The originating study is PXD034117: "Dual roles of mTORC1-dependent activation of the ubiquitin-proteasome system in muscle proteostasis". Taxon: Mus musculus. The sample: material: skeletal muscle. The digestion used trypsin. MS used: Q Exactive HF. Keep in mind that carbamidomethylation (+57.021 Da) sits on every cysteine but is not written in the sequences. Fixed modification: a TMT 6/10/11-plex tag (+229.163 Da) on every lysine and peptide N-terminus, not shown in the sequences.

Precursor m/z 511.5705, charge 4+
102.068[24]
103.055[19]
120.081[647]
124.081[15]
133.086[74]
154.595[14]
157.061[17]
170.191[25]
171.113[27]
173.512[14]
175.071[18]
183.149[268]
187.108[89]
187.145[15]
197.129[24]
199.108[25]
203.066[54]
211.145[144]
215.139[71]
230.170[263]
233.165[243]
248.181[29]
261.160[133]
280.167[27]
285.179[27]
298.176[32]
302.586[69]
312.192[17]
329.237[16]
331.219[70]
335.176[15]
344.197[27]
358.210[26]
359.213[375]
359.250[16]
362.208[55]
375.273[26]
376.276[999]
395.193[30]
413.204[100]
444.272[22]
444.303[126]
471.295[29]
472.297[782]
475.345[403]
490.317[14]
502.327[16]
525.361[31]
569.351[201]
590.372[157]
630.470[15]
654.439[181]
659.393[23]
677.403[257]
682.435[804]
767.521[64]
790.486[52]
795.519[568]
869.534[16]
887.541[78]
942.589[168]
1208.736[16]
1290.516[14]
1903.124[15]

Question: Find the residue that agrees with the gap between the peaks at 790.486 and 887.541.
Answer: Gap: 97.055 | Match: proline (P) | Residue mass: 97.053

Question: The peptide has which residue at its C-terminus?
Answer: Lysine [K].

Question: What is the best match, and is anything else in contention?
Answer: ELPLIFITPLSDVK
Probability: 99%
Could also be: none close

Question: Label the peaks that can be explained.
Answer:
mz,ion
376.276,y1
682.435,b4
472.297,b2
120.081,immonium F
795.519,b5
475.345,y2
359.213,b1
183.149,internal-LP-CO
230.170,cleaved tag
677.403,y4
233.165,internal-IF-CO
569.351,b3
654.439,a4
942.589,b6
590.372,y3
211.145,internal-LP
261.160,internal-IF
444.303,a2
413.204,internal-PLSD
887.541,y6
215.139,internal-IT
331.219,a1
767.521,a5
362.208,internal-FIT
203.066,internal-SD
790.486,y5
298.176,internal-PLS
471.295,internal-PLIF
280.167,internal-PLS-H2O
171.113,internal-TP-CO
344.197,internal-FIT-H2O
199.108,internal-TP
197.129,internal-IT-H2O
659.393,y4-H2O
444.272,y6++
175.071,internal-SD-CO
312.192,internal-ITP
869.534,y6-H2O
359.250,y1-NH3
187.145,internal-IT-CO

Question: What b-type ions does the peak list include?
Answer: b1, b2, b3, b4, b5 and b6.

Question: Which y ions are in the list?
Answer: y1, y2, y3, y4, y5 and y6.

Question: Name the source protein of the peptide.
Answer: Titin (Ttn, A2ASS6), residues 13626 to 13639.